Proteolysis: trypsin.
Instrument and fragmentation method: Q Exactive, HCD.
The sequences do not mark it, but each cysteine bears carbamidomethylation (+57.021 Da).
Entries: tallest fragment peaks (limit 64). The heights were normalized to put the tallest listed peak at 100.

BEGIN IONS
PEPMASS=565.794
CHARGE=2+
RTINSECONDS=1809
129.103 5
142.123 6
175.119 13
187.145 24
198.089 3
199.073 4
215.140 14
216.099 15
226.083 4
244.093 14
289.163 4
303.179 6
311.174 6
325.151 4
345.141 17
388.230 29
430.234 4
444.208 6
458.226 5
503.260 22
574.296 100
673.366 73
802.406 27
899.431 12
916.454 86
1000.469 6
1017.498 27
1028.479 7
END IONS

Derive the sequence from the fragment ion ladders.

For the precursor at m/z 565.794 in charge state 2+, the neutral mass is 1129.573 Da.

The y series is read from the C-terminus and starts from water plus a proton (19.018):
y1 175.119: +156.101 = R
y2 289.163: +114.044 = N
y3 388.230: +99.067 = V
y4 503.260: +115.030 = D
y5 574.296: +71.036 = A
y6 673.366: +99.070 = V
y7 802.406: +129.040 = E
y8 916.454: +114.048 = N
y9 1017.498: +101.044 = T
Difference between MH+ and the last y ion: 113.08 = L/I

Starting from a proton (1.007), the b series reads from the N-terminus:
b2 215.140: +214.133 = possibly L/I + T (order not shown)
b4 458.226: +243.086 = possibly D + Q, or E + N, or G + W (order not shown)

The spectrum is assigned to ITNEVADVNR, calculated mass 1129.573 Da. The masses do not tell L from I, so that choice is not read from the ladders.

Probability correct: 99%
Peak assignments: {"574.30": "y5", "916.45": "y8", "673.37": "y6", "388.23": "y3", "802.41": "y7", "1017.50": "y9", "187.15": "a2", "503.26": "y4", "345.14": "int(TNE)", "216.10": "int(TN)", "215.14": "b2", "244.09": "int(NE)", "175.12": "y1", "899.43": "y8-NH3", "1000.47": "y9-NH3", "444.21": "int(TNEV)", "311.17": "b3-H2O", "458.23": "b4", "289.16": "y2", "226.08": "int(NE-H2O)", "430.23": "a4", "198.09": "int(TN-H2O)"}